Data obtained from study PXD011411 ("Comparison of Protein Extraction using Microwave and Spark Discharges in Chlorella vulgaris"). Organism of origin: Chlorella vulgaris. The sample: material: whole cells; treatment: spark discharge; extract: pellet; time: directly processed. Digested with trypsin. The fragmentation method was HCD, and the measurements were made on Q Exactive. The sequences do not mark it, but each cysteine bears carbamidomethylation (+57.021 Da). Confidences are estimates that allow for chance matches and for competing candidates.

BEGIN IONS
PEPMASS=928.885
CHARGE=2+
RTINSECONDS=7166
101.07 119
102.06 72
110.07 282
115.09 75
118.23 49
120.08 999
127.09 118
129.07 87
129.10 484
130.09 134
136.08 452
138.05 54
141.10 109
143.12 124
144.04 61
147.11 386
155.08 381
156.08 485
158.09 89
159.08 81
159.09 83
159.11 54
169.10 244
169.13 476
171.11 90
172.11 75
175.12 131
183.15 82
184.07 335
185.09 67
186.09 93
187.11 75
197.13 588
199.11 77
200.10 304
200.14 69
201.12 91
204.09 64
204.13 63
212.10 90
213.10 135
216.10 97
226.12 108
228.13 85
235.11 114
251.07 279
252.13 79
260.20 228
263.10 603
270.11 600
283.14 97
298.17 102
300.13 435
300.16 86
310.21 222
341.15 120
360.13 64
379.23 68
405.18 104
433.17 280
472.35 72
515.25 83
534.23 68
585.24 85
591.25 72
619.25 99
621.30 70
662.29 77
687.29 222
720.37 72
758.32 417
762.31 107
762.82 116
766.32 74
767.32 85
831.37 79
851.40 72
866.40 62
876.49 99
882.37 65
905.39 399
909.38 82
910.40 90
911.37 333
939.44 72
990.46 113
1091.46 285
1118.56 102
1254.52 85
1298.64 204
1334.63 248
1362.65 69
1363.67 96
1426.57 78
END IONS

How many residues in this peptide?
Its length is 16 residues.

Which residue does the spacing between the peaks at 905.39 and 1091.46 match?
Here the gap is 186.07, a match for tryptophan (W) with its residue mass of 186.08.

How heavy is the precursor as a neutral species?
The m/z less the proton mass (1.00728), all multiplied by 2, is 1855.755 Da.

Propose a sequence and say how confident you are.
FDAPGDYWFACQVSGH [near certain, 99%]

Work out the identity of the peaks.
y1 at 156.08; y2 at 213.10; y3 at 300.13; y6 at 687.29; y7 at 758.32; y8 at 905.39; y9 at 1091.46; y10 at 1254.52; y12 at 1426.57; y13^2 at 762.31; b2 at 263.10; y10-NH3^2 at 619.25; b6-H2O at 585.24; a2 at 235.11; internal APG at 226.12; internal PGD at 270.11; internal DAPG at 341.15; internal ACQ at 360.13; internal PGDY at 433.17; internal PGDYWF at 766.32; immonium Q at 101.07; immonium H at 110.07; immonium F at 120.08; immonium Y at 136.08; immonium W at 159.09; y13^2 iso1 at 762.82

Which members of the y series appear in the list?
y1, y2, y3, y6, y7, y8, y9, y10, y12 and y13.

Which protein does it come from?
Blue (type 1) copper domain-containing protein (D9Q98_000205, A0A9D4TXT7), residues 129 to 144.

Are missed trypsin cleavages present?
No, none.

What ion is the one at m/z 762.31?
m/z 762.31 is identified as y13^2, representing the last 13 residues (PGDYWFACQVSGH), charge 2+.